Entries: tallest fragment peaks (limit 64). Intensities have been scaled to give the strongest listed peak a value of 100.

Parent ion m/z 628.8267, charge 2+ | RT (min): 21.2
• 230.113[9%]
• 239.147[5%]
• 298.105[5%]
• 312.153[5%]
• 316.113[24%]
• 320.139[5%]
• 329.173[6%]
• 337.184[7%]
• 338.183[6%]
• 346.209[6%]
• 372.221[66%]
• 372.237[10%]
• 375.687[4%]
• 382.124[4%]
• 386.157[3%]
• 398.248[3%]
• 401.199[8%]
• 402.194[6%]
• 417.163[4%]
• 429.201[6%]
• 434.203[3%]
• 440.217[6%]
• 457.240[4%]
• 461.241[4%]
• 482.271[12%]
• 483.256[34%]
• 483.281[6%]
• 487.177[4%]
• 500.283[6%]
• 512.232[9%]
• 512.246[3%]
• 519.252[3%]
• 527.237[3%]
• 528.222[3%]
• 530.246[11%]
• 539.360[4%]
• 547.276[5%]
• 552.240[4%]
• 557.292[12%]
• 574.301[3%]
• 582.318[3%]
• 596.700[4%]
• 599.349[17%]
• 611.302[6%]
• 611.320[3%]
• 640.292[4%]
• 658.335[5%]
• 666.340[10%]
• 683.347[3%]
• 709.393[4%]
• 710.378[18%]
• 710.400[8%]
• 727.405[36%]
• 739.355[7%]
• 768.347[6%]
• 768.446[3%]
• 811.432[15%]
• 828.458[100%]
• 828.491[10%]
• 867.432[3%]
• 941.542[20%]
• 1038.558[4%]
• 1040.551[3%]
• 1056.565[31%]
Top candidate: AEDITQVQPQK, 99%
Modified residues: none; Formula: C53H89N15O20; Theoretical neutral mass: 1255.6408 Da; Error: -1.6 ppm; Matched intensity: 69%; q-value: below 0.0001; Precursor neutral mass: 1255.639 Da; Residues whose order the peaks leave open: A1-E2, P9-K11
Fragment ions: 230.113 (internal-TQ), 298.105 (b3-H2O), 316.113 (b3), 372.221 (y3), 401.199 (a4), 429.201 (b4), 457.240 (internal-TQVQ), 482.271 (y4-H2O), 483.256 (y4-NH3), 500.283 (y4), 512.232 (b5-H2O), 530.246 (b5), 582.318 (y5-NH3), 599.349 (y5), 640.292 (b6-H2O), 710.378 (y6-NH3), 727.405 (y6), 739.355 (b7-H2O), 811.432 (y7-NH3), 828.458 (y7), 867.432 (b8-H2O), 941.542 (y8), 1038.558 (y9-H2O), 1056.565 (y9)

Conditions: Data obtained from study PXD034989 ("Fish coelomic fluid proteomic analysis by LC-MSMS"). The digest was prepared with trypsin. For these measurements the instrument was timsTOF Pro.